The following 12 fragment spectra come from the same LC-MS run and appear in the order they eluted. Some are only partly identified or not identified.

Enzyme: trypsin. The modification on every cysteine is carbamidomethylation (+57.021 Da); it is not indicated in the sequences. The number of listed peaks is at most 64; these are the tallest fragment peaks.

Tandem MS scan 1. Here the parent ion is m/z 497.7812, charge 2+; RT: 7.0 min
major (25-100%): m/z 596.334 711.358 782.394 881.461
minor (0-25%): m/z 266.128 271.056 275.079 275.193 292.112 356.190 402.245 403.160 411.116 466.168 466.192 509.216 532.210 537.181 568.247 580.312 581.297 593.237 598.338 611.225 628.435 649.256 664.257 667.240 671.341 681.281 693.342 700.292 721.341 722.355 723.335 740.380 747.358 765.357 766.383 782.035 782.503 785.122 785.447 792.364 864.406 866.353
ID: LVADGHQVR - highly likely, 90%
Formula: C42H71N15O13
Mass error: +12.3 ppm
Cleavages seen: 5 of 8
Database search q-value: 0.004
Matched peaks:
266.128  internal HQ
402.245  y3
596.334  y5
693.342  y6-H2O
711.358  y6
765.357  y7-NH3
782.394  y7
881.461  y8

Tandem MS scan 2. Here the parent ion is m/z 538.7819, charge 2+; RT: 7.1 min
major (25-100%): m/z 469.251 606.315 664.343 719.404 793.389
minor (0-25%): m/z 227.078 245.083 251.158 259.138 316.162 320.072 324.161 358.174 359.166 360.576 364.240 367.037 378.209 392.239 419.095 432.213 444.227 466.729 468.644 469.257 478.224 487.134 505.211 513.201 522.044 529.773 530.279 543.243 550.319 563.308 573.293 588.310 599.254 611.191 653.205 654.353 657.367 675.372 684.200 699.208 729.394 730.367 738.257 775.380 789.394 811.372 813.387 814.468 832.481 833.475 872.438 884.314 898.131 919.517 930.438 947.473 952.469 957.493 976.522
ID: EDLLHGGAHK - highly likely, 95%
Formula: C46H73N15O15
Mass error: +7.6 ppm
Cleavages seen: 6 of 9
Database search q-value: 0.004
Matched peaks:
324.161  b6-H2O++
469.251  y5
529.773  p-H2O++
530.279  p-H2O++ 13C
606.315  y6
719.404  y7
775.380  b8-H2O
793.389  b8
832.481  y8
930.438  b9

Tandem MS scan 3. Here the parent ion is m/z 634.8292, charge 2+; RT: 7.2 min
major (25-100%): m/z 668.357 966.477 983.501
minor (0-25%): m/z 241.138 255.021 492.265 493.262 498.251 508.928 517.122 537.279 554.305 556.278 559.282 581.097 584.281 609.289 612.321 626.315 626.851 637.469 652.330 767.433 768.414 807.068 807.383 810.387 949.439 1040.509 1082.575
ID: WVTDVNHNKR - highly likely, 90%
Formula: C55H85N19O16
Mass error: +1.3 ppm
Cleavages seen: 5 of 9
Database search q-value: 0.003
Matched peaks:
537.279  y4-NH3
554.305  y4
626.315  p-NH3++
668.357  y5
767.433  y6
966.477  y8-NH3
983.501  y8
1082.575  y9

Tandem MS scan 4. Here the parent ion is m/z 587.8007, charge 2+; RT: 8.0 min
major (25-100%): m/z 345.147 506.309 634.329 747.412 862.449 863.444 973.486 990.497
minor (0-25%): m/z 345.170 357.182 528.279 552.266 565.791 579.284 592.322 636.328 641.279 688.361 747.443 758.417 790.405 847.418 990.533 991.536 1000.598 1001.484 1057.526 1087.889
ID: unknown

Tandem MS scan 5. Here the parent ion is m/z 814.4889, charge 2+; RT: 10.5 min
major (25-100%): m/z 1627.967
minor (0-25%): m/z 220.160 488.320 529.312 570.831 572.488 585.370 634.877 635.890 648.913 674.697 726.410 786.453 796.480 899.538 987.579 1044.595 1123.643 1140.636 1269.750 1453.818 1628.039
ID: unassigned

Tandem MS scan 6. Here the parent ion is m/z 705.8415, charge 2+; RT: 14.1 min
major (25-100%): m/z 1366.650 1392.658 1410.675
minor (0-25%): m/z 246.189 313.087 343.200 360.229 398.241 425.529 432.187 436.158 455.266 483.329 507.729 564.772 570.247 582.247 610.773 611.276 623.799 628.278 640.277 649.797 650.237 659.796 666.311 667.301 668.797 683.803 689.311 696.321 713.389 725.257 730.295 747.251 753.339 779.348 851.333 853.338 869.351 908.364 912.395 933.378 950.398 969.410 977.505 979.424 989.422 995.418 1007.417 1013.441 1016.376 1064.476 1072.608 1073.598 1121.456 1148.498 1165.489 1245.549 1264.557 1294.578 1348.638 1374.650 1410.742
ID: no peptide assigned

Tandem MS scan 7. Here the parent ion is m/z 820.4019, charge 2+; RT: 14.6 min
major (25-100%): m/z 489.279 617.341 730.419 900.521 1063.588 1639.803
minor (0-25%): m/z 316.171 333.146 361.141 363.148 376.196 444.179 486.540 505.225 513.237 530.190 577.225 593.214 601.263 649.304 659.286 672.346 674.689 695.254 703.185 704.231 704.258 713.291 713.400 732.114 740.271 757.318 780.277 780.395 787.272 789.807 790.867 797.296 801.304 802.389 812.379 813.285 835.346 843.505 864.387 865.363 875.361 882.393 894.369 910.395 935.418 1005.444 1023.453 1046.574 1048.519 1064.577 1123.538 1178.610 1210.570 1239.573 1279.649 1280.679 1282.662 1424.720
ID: SWHCPNQIQLSNR - about even, 50%
Matched peaks:
376.196  y3
489.279  y4
617.341  y5
713.400  y6-NH3
730.419  y6
1005.444  b8-H2O
1023.453  b8

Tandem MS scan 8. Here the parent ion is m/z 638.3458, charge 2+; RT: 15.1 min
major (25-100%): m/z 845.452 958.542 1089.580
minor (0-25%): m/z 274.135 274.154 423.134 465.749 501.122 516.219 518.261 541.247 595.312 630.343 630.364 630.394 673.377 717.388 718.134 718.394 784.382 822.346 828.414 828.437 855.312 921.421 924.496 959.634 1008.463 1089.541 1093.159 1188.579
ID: not identified

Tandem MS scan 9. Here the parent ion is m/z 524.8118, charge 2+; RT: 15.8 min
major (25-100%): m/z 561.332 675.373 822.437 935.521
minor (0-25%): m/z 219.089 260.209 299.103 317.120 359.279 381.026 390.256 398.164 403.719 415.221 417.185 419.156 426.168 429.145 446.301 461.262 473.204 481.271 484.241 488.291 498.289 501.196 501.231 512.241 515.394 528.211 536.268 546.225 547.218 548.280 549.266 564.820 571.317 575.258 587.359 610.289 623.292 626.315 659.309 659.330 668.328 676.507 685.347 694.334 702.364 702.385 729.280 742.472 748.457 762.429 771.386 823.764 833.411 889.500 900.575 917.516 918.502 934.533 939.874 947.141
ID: ILFNDSVIK - highly likely, 90%
Formula: C49H81N11O14
Mass error: +12.0 ppm
Cleavages seen: 5 of 8
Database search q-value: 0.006
Matched peaks:
415.221  internal DSVI
446.301  y4
488.291  b4
561.332  y5
675.373  y6
822.437  y7
917.516  y8-H2O
918.502  y8-NH3
935.521  y8

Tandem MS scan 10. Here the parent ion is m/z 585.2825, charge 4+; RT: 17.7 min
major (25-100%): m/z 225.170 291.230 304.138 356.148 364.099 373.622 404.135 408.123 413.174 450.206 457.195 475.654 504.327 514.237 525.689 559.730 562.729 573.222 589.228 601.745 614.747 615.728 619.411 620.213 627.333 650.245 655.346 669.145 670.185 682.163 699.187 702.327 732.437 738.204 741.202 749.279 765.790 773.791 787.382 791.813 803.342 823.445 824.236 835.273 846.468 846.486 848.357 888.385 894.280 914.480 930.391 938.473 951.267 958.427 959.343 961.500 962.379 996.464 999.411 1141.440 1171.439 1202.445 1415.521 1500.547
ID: no confident match

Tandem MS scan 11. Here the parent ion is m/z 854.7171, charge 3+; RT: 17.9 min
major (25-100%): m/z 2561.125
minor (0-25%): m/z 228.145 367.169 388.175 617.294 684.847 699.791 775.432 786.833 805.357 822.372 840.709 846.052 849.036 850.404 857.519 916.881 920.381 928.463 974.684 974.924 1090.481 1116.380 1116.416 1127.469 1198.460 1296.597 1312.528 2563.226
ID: none found

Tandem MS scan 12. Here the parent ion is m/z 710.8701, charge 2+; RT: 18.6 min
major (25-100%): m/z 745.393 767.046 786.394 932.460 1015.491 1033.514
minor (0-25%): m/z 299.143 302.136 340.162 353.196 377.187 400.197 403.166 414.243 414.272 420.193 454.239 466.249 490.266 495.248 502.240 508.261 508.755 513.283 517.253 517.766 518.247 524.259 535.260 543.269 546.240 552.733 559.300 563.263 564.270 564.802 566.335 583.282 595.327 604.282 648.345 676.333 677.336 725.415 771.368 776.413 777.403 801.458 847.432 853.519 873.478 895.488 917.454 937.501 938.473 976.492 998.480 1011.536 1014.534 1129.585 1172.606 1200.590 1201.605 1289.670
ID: YVNWIQQTIAAN - about even, 50%
Matched peaks:
377.187  b3
400.197  internal VNW
513.283  internal VNWI
546.240  b4-NH3
563.263  b4
676.333  b5
745.393  y7
786.394  b6-H2O
932.460  b7
1015.491  b8-H2O
1033.514  b8
1129.585  b9-NH3
1200.590  b10-NH3